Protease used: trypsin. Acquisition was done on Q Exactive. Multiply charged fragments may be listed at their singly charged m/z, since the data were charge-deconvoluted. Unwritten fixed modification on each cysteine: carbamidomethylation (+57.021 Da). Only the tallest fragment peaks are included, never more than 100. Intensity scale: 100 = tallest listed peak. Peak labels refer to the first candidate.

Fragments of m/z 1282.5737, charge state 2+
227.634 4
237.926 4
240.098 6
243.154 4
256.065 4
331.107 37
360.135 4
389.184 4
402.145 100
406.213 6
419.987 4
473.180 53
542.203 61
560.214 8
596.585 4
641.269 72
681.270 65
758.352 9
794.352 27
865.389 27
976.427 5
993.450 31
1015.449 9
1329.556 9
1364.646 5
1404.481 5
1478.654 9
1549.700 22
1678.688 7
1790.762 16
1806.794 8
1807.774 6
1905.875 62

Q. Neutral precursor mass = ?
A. Neutral mass = 2 × (m/z − 1.00728) = 2563.133 Da.

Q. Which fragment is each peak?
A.
| m/z | ion |
|---|---|
| 331.107 | b3 |
| 360.135 | int. CGAA |
| 389.184 | y3-NH3 |
| 402.145 | b4 |
| 406.213 | y3 |
| 473.180 | b5 |
| 542.203 | b6-H2O |
| 560.214 | b6 |
| 641.269 | b7-H2O |
| 681.270 | y5 |
| 758.352 | b8 |
| 794.352 | y6 |
| 865.389 | y7 |
| 976.427 | y8-NH3 |
| 993.450 | y8 |
| 1015.449 | b10 |
| 1329.556 | b13 |
| 1478.654 | y12 |
| 1549.700 | y13 |
| 1806.794 | y15 |
| 1905.875 | y16 |

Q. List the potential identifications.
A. (+42.01)-ACGAASVVQEANEEIQAICDQMK (99%)

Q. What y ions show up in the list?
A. y3, y5, y6, y7, y8, y12, y13, y15 and y16.

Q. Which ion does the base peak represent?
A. mz=402.145; ion=b4; description=the first 4 residues (ACGA), charge 1+

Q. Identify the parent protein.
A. Cystatin domain-containing protein (NEMVEDRAFT_v1g188037, A7SC06), residues 2 to 24.